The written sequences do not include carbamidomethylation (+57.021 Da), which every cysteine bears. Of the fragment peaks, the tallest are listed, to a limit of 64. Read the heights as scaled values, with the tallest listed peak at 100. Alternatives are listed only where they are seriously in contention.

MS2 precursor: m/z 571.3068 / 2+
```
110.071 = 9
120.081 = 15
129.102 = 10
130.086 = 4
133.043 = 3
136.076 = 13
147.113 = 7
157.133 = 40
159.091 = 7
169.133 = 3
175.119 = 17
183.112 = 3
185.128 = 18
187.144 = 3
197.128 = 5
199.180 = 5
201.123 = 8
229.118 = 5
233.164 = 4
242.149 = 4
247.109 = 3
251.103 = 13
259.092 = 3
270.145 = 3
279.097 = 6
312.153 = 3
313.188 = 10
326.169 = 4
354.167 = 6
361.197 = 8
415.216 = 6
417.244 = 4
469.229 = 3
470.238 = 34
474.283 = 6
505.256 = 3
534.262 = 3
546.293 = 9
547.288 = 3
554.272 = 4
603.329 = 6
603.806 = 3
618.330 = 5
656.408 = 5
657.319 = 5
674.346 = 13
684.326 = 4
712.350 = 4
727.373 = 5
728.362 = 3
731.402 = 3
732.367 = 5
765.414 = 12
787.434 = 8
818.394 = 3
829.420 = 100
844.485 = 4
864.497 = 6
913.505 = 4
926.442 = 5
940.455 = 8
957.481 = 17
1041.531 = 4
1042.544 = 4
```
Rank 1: AIQPEELWR
Match confidence: 0.99
Precursor error: +5.5 ppm; Backbone bonds with an ion: 7 of 8
Peak identities:
```
110.071 = 9 ?
120.081 = 15 ?
129.102 = 10 ?
130.086 = 4 ?
133.043 = 3 ?
136.076 = 13 ?
147.113 = 7 ?
157.133 = 40 a_2
159.091 = 7 imm W
169.133 = 3 ?
175.119 = 17 y_1
183.112 = 3 ?
185.128 = 18 b_2
187.144 = 3 ?
197.128 = 5 ?
199.180 = 5 ?
201.123 = 8 ?
229.118 = 5 ?
233.164 = 4 ?
242.149 = 4 int. IQ
247.109 = 3 ?
251.103 = 13 ?
259.092 = 3 int. EE
270.145 = 3 ?
279.097 = 6 ?
312.153 = 3 ?
313.188 = 10 b_3
326.169 = 4 ?
354.167 = 6 ?
361.197 = 8 y_2
415.216 = 6 y_6 2+
417.244 = 4 ?
469.229 = 3 int. PEEL
470.238 = 34 y_7-H2O 2+
474.283 = 6 y_3
505.256 = 3 ?
534.262 = 3 ?
546.293 = 9 ?
547.288 = 3 ?
554.272 = 4 ?
603.329 = 6 y_4
603.806 = 3 ?
618.330 = 5 ?
656.408 = 5 ?
657.319 = 5 ?
674.346 = 13 ?
684.326 = 4 ?
712.350 = 4 ?
727.373 = 5 ?
728.362 = 3 ?
731.402 = 3 ?
732.367 = 5 y_5
765.414 = 12 ?
787.434 = 8 ?
818.394 = 3 ?
829.420 = 100 y_6
844.485 = 4 ?
864.497 = 6 ?
913.505 = 4 ?
926.442 = 5 ?
940.455 = 8 y_7-NH3
957.481 = 17 y_7
1041.531 = 4 ?
1042.544 = 4 ?
```

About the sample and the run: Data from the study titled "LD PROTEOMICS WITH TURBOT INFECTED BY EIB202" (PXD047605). Sample species: Scophthalmus maximus. Conditions of this sample: material: liver lipid droplets; time: 48 hours post-injection; treatment: PBS injection (control). The proteins had been digested by trypsin. Spectra were acquired by HCD fragmentation; the instrument was Q Exactive HF.